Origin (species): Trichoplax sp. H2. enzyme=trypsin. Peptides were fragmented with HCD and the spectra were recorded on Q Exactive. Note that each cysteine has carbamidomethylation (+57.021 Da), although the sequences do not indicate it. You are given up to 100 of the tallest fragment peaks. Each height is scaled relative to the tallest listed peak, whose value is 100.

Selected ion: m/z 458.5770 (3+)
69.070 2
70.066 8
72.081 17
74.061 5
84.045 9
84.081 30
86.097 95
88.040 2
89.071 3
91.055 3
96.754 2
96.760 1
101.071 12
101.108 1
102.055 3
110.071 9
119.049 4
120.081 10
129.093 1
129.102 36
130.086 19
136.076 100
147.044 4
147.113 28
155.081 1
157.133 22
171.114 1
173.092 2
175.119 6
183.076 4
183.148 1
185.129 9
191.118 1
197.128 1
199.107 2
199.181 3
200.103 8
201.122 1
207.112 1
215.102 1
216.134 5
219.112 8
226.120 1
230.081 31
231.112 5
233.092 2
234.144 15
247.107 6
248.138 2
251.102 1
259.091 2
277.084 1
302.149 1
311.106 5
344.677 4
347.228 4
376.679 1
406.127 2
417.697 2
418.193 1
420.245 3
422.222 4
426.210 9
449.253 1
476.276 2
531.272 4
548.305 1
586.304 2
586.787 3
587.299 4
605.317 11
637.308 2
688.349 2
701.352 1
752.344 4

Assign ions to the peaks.
y1 147.11, y1^2 74.06, y4 420.25, y5 548.31, y8^2 422.22, y10^2 531.27, b2 185.13, y1-H2O 129.10, y1-NH3 130.09, y11-NH3^2 586.79, a2 157.13, V immonium 72.08, Q-NH3 immonium 84.05, K-NH3 immonium 84.08, L/I immonium 86.10, Q immonium 101.07, K immonium 101.11, H immonium 110.07, F immonium 120.08

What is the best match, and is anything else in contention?
LAQFAGTHQSSVK [0.95]